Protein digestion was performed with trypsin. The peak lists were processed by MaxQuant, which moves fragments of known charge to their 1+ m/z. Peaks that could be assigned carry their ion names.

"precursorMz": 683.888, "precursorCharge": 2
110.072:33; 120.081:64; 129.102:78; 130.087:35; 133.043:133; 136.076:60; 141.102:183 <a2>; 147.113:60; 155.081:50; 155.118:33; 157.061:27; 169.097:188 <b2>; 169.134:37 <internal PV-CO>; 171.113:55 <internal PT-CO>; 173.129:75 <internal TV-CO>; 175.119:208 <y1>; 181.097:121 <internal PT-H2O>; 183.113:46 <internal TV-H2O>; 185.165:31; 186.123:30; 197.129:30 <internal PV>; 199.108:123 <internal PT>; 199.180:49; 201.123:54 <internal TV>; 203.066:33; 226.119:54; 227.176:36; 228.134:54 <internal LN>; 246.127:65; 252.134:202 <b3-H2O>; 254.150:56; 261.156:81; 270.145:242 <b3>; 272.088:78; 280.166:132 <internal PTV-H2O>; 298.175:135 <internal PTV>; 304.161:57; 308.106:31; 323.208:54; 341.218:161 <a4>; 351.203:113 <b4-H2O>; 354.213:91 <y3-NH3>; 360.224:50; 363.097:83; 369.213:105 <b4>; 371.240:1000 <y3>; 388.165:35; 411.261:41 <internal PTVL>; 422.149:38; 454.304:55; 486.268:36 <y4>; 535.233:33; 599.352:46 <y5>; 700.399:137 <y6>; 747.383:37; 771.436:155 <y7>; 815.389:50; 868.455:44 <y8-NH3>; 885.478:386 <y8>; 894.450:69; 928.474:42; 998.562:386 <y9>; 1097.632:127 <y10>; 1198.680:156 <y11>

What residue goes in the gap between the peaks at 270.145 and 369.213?
With a residue mass of 99.068, valine (V) matches the gap of 99.068.

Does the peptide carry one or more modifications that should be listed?
None to report.

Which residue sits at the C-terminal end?
R (arginine).

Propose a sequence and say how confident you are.
APTVLNATLDPVR
ID confidence: high
Alternatives: none